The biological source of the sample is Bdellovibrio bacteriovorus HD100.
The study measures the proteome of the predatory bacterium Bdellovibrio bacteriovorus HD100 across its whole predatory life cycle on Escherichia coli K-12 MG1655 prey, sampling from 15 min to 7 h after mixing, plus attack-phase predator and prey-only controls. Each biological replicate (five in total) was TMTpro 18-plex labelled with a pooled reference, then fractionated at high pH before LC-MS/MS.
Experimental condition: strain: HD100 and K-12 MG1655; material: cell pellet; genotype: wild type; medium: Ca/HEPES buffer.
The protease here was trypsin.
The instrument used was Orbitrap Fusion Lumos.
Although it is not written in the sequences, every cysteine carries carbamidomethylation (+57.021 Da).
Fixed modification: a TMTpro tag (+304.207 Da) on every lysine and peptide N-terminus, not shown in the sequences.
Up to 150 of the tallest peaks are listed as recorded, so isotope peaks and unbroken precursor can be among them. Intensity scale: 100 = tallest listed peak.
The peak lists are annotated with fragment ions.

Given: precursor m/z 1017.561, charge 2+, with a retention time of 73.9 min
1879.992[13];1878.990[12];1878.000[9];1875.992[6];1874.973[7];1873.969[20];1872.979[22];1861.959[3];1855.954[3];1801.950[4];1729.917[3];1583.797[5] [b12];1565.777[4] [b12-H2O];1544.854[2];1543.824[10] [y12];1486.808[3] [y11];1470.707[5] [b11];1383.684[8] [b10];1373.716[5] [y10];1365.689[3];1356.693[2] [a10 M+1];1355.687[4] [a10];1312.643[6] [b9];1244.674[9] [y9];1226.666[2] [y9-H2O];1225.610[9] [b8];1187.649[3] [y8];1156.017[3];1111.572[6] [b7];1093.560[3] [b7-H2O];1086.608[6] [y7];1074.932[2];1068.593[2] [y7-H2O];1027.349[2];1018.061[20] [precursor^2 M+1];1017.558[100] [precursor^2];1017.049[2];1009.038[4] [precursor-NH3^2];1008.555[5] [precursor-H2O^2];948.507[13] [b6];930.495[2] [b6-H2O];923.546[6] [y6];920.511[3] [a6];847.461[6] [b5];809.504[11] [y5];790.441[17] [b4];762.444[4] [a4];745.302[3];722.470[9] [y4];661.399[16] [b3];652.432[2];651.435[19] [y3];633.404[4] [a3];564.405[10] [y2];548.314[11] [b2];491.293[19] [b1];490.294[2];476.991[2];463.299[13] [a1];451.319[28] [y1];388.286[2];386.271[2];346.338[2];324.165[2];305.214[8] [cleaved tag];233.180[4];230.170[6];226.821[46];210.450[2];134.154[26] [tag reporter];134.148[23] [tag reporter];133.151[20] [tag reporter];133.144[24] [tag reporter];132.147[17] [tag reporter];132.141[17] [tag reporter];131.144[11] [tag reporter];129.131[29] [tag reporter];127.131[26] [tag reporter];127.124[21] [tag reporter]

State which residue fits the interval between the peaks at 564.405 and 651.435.
Spacing 87.030 -> serine (S), residue mass 87.032.

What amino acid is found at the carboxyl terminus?
Lysine [K].

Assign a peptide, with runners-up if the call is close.
WGLEGTYNSASLK - 0.99